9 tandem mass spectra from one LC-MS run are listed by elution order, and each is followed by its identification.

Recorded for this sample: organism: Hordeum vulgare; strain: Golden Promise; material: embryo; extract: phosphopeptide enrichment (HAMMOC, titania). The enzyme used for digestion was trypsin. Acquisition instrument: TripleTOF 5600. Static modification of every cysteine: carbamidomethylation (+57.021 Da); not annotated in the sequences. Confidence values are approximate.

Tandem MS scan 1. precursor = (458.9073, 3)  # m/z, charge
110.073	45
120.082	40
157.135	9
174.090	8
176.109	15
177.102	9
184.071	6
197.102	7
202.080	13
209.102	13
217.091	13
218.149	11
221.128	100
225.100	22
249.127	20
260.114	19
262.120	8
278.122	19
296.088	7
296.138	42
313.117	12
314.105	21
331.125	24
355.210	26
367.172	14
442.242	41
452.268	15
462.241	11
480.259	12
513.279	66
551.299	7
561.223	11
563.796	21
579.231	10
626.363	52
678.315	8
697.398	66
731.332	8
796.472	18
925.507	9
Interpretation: TFNSEVALASHAK, 99%
Annotation: 110.073 [H immonium] | 120.082 [F immonium] | 197.102 [int SH-CO] | 209.102 [int HA] | 218.149 [y2] | 221.128 [a2] | 225.100 [int SH] | 249.127 [b2] | 262.120 [int FN] | 296.138 [int ASH] | 313.117 [int NSE-H2O] | 331.125 [int NSE] | 355.210 [y3] | 367.172 [int ASHA] | 442.242 [y4] | 513.279 [y5] | 561.223 [b5-H2O] | 563.796 [y11 2+] | 579.231 [b5] | 626.363 [y6] | 678.315 [b6] | 697.398 [y7] | 731.332 [b7-H2O] | 796.472 [y8] | 925.507 [y9]

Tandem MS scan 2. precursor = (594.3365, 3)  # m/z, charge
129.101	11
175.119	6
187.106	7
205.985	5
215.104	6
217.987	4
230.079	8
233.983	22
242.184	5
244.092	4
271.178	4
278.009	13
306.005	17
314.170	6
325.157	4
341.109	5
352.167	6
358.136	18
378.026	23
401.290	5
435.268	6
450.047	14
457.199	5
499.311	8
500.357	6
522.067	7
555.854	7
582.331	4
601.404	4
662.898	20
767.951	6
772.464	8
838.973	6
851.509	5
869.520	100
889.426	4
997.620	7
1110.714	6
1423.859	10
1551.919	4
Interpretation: NDQVDVLKPGNTVIIR, 99%
Annotation: 175.119 [y1] | 187.106 [int VD-CO] | 215.104 [int VD] | 230.079 [b2] | 242.184 [int LK] | 244.092 [int DQ] | 271.178 [y2-NH3] | 314.170 [int VDV] | 341.109 [b3-NH3] | 358.136 [b3] | 401.290 [y3] | 435.268 [y8 2+] | 457.199 [b4] | 499.311 [y9 2+] | 500.357 [y4] | 555.854 [y10 2+] | 601.404 [y5] | 662.898 [y12 2+] | 767.951 [y14-NH3 2+] | 772.464 [y7] | 851.509 [y8-H2O] | 869.520 [y8] | 997.620 [y9] | 1110.714 [y10] | 1423.859 [y13] | 1551.919 [y14]

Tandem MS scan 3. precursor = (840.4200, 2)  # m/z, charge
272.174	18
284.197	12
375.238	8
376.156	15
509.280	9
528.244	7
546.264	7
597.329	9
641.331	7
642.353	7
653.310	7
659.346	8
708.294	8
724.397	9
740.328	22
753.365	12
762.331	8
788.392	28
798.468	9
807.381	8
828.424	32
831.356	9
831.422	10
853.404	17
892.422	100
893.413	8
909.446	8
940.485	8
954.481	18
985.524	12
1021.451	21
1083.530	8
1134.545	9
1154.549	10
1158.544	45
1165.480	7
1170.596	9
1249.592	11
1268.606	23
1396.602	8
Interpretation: IAVQNAETLSLTS[Phospho]PR, 95%
Annotation: 272.174 [y2] | 284.197 [b3] | 509.280 [b5-NH3] | 597.329 [b6] | 642.353 [y6-H3PO4] | 653.310 [y5] | 740.328 [y6] | 831.422 [parent-H2O 2+] | 853.404 [y7] | 954.481 [y8] | 985.524 [y9-H3PO4] | 1083.530 [y9] | 1154.549 [y10] | 1170.596 [y11-H3PO4] | 1268.606 [y11]

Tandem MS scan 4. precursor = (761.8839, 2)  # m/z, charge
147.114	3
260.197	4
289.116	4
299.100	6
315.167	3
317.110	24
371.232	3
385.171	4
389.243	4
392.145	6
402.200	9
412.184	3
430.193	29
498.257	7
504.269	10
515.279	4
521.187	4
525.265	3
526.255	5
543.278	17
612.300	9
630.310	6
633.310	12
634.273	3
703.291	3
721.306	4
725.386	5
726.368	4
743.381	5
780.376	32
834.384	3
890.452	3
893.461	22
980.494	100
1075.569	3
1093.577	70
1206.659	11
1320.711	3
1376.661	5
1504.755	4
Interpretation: DSNLLSLFEDEIK, 99%
Annotation: 147.114 [y1] | 260.197 [y2] | 289.116 [a3] | 299.100 [b3-H2O] | 315.167 [int SNL] | 317.110 [b3] | 371.232 [y3-H2O] | 389.243 [y3] | 392.145 [int FED] | 402.200 [a4] | 412.184 [b4-H2O] | 430.193 [b4] | 504.269 [y4] | 521.187 [int FEDE] | 525.265 [b5-H2O] | 526.255 [b5-NH3] | 543.278 [b5] | 612.300 [b6-H2O] | 630.310 [b6] | 633.310 [y5] | 725.386 [b7-H2O] | 726.368 [b7-NH3] | 780.376 [y6] | 890.452 [b8] | 893.461 [y7] | 980.494 [y8] | 1075.569 [y9-H2O] | 1093.577 [y9] | 1206.659 [y10] | 1320.711 [y11] | 1376.661 [b12]

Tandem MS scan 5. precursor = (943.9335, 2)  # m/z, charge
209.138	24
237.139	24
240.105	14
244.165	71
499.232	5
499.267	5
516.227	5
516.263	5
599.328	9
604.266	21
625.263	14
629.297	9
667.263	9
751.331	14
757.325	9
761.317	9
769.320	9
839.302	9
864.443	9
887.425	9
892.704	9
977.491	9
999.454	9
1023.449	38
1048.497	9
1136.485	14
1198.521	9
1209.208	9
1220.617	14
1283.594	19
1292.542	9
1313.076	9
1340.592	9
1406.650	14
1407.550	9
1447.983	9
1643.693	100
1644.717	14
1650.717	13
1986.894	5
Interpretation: HVDEGEGGEIIFGGMDPK, 90%
Annotation: 209.138 [a2] | 237.139 [b2] | 244.165 [y2] | 604.266 [y6] | 667.263 [b6] | 751.331 [y7] | 864.443 [y8] | 1023.449 [b10] | 1220.617 [y12] | 1283.594 [b12] | 1340.592 [b13] | 1406.650 [y14] | 1643.693 [b16] | 1650.717 [y16]

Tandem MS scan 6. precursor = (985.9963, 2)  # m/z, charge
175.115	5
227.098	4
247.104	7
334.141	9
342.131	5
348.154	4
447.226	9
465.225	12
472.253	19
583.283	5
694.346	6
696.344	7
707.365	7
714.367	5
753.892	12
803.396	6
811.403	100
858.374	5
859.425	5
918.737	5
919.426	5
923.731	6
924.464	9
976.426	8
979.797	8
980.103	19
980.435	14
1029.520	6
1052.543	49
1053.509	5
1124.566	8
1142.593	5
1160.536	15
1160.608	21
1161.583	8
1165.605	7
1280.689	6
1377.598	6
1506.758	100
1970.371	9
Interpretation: YTSLPEDLGALPQNPEAR, 90%
Annotation: 247.104 [b2-H2O] | 334.141 [b3-H2O] | 342.131 [int PED] | 447.226 [b4-H2O] | 465.225 [b4] | 472.253 [y4] | 696.344 [y6-H2O] | 714.367 [y6] | 753.892 [y14 2+] | 811.403 [y7] | 919.426 [b8] | 1052.543 [y10] | 1142.593 [b11-H2O] | 1506.758 [y14]

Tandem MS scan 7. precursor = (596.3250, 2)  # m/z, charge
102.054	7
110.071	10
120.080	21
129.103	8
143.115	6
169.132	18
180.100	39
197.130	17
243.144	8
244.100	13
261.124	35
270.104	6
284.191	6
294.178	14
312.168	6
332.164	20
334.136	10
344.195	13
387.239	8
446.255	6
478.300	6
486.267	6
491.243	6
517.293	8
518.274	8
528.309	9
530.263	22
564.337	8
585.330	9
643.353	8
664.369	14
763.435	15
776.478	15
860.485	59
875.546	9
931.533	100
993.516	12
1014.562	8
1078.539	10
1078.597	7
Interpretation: IM[Oxidation]APVFADLAK, 99%
Annotation: 120.080 [F immonium] | 129.103 [y1-H2O] | 261.124 [b2] | 332.164 [b3] | 334.136 [int FAD] | 344.195 [int PVF] | 446.255 [y4] | 517.293 [y5] | 530.263 [int PVFAD] | 664.369 [y6] | 763.435 [y7] | 860.485 [y8] | 931.533 [y9] | 1014.562 [y10-CH4SO] | 1078.539 [y10]

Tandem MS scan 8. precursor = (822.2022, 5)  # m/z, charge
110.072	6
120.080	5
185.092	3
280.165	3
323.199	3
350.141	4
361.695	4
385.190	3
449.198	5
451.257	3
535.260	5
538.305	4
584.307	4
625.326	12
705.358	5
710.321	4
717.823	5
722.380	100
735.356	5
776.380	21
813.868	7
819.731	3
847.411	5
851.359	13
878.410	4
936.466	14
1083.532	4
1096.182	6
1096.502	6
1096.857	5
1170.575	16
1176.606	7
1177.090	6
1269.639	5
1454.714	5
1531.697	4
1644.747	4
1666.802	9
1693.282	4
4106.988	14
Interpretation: HGKPDHEATEMANLHSPISYPKPDGQVSFDVPSSLYR, 90%
Annotation: 110.072 [H immonium] | 120.080 [F immonium] | 185.092 [int SP] | 350.141 [int PDH] | 361.695 [y6 2+] | 449.198 [int VSFD] | 535.260 [b5] | 538.305 [y4] | 625.326 [y5] | 705.358 [y6-NH3] | 722.380 [y6] | 776.380 [y14-H2O 2+] | 878.410 [b16 2+] | 936.466 [y8] | 1083.532 [y9] | 1096.182 [b30 3+] | 1170.575 [y10] | 1176.606 [y21 2+] | 1269.639 [y11] | 1454.714 [y13] | 1531.697 [b14] | 1666.802 [y15] | 1693.282 [b31 2+]

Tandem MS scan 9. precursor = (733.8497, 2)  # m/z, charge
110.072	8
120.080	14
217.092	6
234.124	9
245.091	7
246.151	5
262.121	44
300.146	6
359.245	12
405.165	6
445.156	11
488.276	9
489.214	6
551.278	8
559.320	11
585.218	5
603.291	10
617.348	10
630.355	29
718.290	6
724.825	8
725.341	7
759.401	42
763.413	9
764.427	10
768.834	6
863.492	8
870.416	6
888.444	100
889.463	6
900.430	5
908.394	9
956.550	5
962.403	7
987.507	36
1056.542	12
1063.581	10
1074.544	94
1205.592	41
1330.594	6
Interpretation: FNMSVEEAAELAR, 99%
Annotation: 120.080 [F immonium] | 234.124 [a2] | 245.091 [b2-NH3] | 262.121 [b2] | 359.245 [y3] | 488.276 [y4] | 559.320 [y5] | 603.291 [y11 2+] | 630.355 [y6] | 725.341 [parent-NH3 2+] | 759.401 [y7] | 870.416 [y8-H2O] | 888.444 [y8] | 908.394 [b8] | 962.403 [b9-NH3] | 987.507 [y9] | 1056.542 [y10-H2O] | 1074.544 [y10] | 1205.592 [y11]